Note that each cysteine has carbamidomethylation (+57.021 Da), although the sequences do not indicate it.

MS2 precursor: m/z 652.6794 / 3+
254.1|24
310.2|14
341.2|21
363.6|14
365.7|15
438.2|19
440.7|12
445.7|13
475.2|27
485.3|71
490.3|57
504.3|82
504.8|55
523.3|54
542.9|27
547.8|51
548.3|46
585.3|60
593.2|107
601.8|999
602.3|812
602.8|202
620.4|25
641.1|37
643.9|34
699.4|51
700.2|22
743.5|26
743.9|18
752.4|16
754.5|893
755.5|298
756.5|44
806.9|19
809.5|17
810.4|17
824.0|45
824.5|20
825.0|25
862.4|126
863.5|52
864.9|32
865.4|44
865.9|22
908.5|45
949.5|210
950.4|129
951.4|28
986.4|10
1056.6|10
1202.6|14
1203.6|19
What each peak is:
mz,ion
585.3,y4+
699.4,y5+ +N
862.4,y6+ +Y
949.5,y7+ +S
475.2,y7++
1202.6,y10+ +PGV
601.8,y10++
754.5,b8+
908.5,b10+ +PG
504.3,b11++ +V
547.8,b12++ +S
824.0,b16++
620.4,b13-H2O++
593.2,y10-NH3++ or y10-H2O++
700.2,y5+ iso1
755.5,b8+ iso1
863.5,y6+ iso1
950.4,y7+ iso1
Suggested sequence: LGVKGEAVPGVSYNFQYK 90%
PTMs: none | Chemical formula: C91H138N22O26 | Theoretical neutral mass: 1955.0153 Da | Precursor mass error: +0.6 ppm | Bonds covered: 7 of 17 | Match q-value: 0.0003 | From protein: Porin (BAE27_08655, A0A1E7YM41) | Taxon: Acidithiobacillus caldus | Neutral mass: 1955.016 Da | Order not shown by the fragments: L1-V8, P9-G10, F15-Q16, Y17-K18

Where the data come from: Derived from Acidithiobacillus caldus. Part of a biomining project studying planktonic and mineral-attached (biofilm) cells of acidophilic bacteria during chalcopyrite bioleaching, alone or in combinations and inoculation orders. This dataset holds proteomes of planktonic Acidithiobacillus caldus cells. Recorded for this sample: material: planktonic cells. Protein digestion was performed with trypsin. The data come from LTQ Orbitrap Elite. MS2 resolution: low (0.5 m/z tolerance).